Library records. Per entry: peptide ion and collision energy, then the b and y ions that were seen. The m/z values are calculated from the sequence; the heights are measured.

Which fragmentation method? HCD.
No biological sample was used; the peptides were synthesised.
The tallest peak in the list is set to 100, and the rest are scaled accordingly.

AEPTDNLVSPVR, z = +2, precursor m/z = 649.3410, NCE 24
201.0870 5 b2
371.2401 2 y3
458.2722 6 y4
549.3011 100 y10 2+
557.3406 5 y5
670.4246 1 y6
784.4676 2 y7
840.4098 1 b8
899.4945 2 y8
1000.5422 2 y9
1097.5950 9 y10

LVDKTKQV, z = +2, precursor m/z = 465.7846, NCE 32
118.0863 6 y1
213.1598 34 b2
246.1448 12 y2
328.1867 6 b3
359.7083 12 y6 2+
374.2398 17 y3
407.2451 8 b7 2+
409.2425 16 y7 2+
475.2875 17 y4
557.3293 9 b5
603.3824 12 y5
685.4243 12 b6
718.4094 100 y6
817.4778 25 y7

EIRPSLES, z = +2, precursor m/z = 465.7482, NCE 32
106.0499 85 y1
235.0925 6 y2
243.1339 7 b2
399.2350 25 b3
583.3198 59 b5
688.3624 15 y6
696.4039 100 b6
825.4465 68 b7

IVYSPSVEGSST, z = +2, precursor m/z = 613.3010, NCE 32
120.0655 42 y1
207.0975 46 y2
213.1598 100 b2
294.1296 3 y3
351.1510 2 y4
376.2231 20 b3
463.2551 9 b4
480.1936 14 y5
579.2620 4 y6
647.3399 9 b6
746.4083 5 b7
763.3469 16 y8
875.4509 3 b8
932.4724 2 b9
1013.4422 2 y10

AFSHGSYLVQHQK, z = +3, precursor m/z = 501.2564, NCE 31
147.1128 13 y1
206.6188 4 y3 2+
219.1128 26 b2
270.6481 5 y4 2+
275.1714 28 y2
306.1448 2 b3
320.1823 18 y5 2+
375.6639 2 b7 2+
376.7243 9 y6 2+
412.2303 68 y3
432.2060 3 b8 2+
443.2037 10 b4
458.2560 3 y7 2+
500.2252 9 b5
501.7720 4 y8 2+
530.2827 20 y9 2+
540.2889 67 y4
587.2573 25 b6
598.8122 37 y10 2+
614.2989 4 b11 2+
639.3573 100 y5
642.3282 67 y11 2+
678.3282 3 b12 2+
715.8624 13 y12 2+
750.3206 82 b7
752.4413 20 y6
863.4046 56 b8
915.5047 6 y7
962.4730 10 b9
1002.5367 7 y8
1059.5582 25 y9
1090.5316 6 b10

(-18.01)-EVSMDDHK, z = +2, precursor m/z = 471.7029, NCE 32
147.1128 23 y1
211.1077 17 b2
284.1717 60 y2
298.1397 37 b3
323.1367 22 y5 2+
366.6527 83 y6 2+
399.1987 25 y3
416.1869 4 y7 2+
429.1802 1 b4
514.2256 100 y4
645.2661 46 y5
732.2981 70 y6

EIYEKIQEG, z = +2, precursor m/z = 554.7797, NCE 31
205.0819 16 y2
243.1339 42 b2
333.1405 16 y3
406.1973 5 b3
433.7163 24 y7 2+
446.2245 9 y4
490.2584 3 y8 2+
574.3195 55 y5
703.3621 54 y6
776.4189 12 b6
866.4254 100 y7
904.4775 4 b7

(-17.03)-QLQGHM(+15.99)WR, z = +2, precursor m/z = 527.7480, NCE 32
175.1190 67 y1
225.1234 48 b2
323.1499 52 y4 2+
351.6606 59 y5 2+
353.1819 61 b3
361.1983 86 y2
410.2034 11 b4
415.6899 23 y6 2+
472.2320 6 y7 2+
508.2337 86 y3
547.2623 61 b5
645.2926 32 y4
694.2977 19 b6
702.3140 100 y5
830.3726 9 y6

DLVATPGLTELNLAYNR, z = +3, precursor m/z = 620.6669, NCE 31
175.1190 9 y1
229.1183 19 b2
289.1619 7 y2
318.6768 3 y5 2+
328.1867 5 b3
432.2403 1 y7 2+
452.2252 58 y3
523.2623 100 y4
603.8275 3 y10 2+
636.3464 44 y5
680.8646 3 y12 2+
731.3884 2 y13 2+
750.3893 56 y6
863.4734 11 y7
992.5160 5 y8
997.5201 3 b10
1093.5636 5 y9
1206.6477 10 y10
1263.6692 1 y11

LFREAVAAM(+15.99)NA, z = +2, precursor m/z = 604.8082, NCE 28
204.0979 62 y2
261.1598 3 b2
351.1333 37 y3
394.2267 5 b7 2+
417.2609 7 b3
422.1704 16 y4
429.7452 22 b8 2+
493.2075 14 y5
503.2629 28 b9 2+
546.3035 10 b4
560.2844 10 b10 2+
592.2759 6 y6
617.3406 21 b5
716.4090 81 b6
787.4461 71 b7
792.3557 3 y8
858.4832 100 b8
948.4567 5 y9
1005.5186 63 b9
1095.5251 3 y10

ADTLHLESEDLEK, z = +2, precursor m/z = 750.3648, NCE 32
147.1128 50 y1
187.0713 11 b2
276.1554 31 y2
288.1190 53 b3
389.2395 30 y3
401.2031 6 b4
504.2664 17 y4
538.2620 55 b5
550.2669 100 y9 2+
606.8090 11 y10 2+
612.7908 1 b11 2+
633.3090 10 y5
651.3461 37 b6
657.3328 21 y11 2+
714.8463 7 y12 2+
720.3410 31 y6
780.3887 28 b7
849.3836 55 y7
867.4207 8 b8
962.4677 80 y8
996.4633 8 b9
1099.5266 61 y9
1111.4902 59 b10
1212.6107 4 y10
1224.5742 17 b11
1313.6583 2 y11
1353.6168 16 b12

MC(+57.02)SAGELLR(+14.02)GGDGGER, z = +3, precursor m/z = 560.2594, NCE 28
175.1190 2 y1
292.0784 10 b2
379.1104 2 b3
409.1992 1 y8 2+
418.2045 8 y4
465.7412 2 y9 2+
522.2833 6 y10 2+
586.8046 3 y11 2+
615.3153 23 y12 2+
647.2744 1 y7
650.8339 22 y13 2+
694.3499 100 y14 2+
774.3652 38 y15 2+

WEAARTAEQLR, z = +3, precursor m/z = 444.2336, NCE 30
175.1190 7 y1
288.2030 2 y2
316.1292 2 b2
416.2616 4 y3
437.2487 1 y7 2+
472.7672 9 y8 2+
508.2858 59 y9 2+
545.3042 3 y4
572.8071 100 y10 2+
616.3413 3 y5
717.3890 5 y6